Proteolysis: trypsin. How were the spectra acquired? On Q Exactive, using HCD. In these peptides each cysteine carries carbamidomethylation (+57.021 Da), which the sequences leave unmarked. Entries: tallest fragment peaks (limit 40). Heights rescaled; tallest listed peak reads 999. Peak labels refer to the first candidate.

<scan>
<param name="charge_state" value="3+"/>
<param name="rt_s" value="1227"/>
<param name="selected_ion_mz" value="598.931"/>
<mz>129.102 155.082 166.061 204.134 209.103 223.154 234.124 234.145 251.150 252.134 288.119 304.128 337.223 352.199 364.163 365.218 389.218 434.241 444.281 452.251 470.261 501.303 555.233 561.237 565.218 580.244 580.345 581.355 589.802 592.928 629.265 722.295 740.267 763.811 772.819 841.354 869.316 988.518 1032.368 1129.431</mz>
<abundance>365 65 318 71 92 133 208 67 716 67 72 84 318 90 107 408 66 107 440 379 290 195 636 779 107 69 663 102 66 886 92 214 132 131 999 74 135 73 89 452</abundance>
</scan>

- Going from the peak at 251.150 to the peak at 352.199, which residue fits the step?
  The gap comes to 101.049. The residue that fits is threonine (T), residue mass 101.048.

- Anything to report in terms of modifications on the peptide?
  No, nothing to report.

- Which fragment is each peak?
  204.134 y2 +GK, 364.163 y3 +C, 580.244 y5 +SE, 740.267 y6 +C, 869.316 y7 +E, 1032.368 y8 +Y, 1129.431 y9 +P, 565.218 y9++, 629.265 y10++ +K, 722.295 y12++ +GE, 772.819 y13++ +T, 841.354 y14++ +H, 561.237 y14+++, 251.150 b2 +IH, 352.199 b3 +T, 129.102 y1-H2O, 763.811 y13-H2O++, 223.154 a2, 592.928 prec-H2O+++, 288.119 internal-TGE, 389.218 internal-KPY

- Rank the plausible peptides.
  IHTGEKPYECSECGK, probability 0.85